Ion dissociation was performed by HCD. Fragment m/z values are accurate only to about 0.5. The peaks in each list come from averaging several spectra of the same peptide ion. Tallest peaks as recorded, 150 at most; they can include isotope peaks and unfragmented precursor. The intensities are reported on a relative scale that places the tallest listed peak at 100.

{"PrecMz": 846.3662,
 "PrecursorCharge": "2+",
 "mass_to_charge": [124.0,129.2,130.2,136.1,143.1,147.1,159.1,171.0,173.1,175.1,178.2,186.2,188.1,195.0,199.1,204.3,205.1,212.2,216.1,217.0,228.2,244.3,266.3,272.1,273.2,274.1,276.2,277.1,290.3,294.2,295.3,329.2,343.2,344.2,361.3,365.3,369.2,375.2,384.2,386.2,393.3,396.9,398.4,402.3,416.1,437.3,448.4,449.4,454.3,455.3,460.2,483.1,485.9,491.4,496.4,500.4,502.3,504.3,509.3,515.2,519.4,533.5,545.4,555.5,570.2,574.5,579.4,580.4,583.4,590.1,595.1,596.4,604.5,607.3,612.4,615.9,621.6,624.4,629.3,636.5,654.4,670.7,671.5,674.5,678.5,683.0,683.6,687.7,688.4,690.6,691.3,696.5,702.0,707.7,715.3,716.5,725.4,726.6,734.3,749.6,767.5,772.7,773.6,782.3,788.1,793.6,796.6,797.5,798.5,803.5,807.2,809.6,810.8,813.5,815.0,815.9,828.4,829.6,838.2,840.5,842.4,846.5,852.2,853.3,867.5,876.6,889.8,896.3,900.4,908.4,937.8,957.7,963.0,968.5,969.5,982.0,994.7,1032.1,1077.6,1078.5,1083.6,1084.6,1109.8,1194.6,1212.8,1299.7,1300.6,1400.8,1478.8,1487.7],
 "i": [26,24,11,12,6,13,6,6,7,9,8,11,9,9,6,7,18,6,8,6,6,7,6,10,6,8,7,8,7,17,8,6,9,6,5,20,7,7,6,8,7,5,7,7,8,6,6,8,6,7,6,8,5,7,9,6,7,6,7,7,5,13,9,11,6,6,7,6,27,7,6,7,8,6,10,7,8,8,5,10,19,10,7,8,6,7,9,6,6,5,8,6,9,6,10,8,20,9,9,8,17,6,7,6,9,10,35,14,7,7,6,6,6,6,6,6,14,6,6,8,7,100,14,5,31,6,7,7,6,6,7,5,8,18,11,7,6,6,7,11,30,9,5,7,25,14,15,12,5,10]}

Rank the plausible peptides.
GM(+15.99)STSEDTAAAASMAFK
Conf.: secure

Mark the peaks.
129.2 [y1-H2O] | 147.1 [y1] | 205.1 [b2] | 274.1 [b3-H2O] | 294.2 [y2] | 365.3 [y3] | 375.2 [b4-H2O] | 393.3 [b4] | 496.4 [y4] | 583.4 [y5] | 654.4 [y6] | 725.4 [y7] | 726.6 [y7+i] | 796.6 [y8] | 797.5 [y8+i] | 867.5 [y9] | 968.5 [y10] | 969.5 [y10+i] | 1083.6 [y11] | 1084.6 [y11+i] | 1194.6 [y12-H2O] | 1212.8 [y12] | 1299.7 [y13] | 1400.8 [y14] | 1487.7 [y15]

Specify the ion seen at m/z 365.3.
m/z 365.3 is assigned as y3, that is, the last 3 residues (AFK), charge 1+.

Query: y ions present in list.
y1, y2, y3, y4, y5, y6, y7, y8, y9, y10, y11, y12, y13, y14 and y15.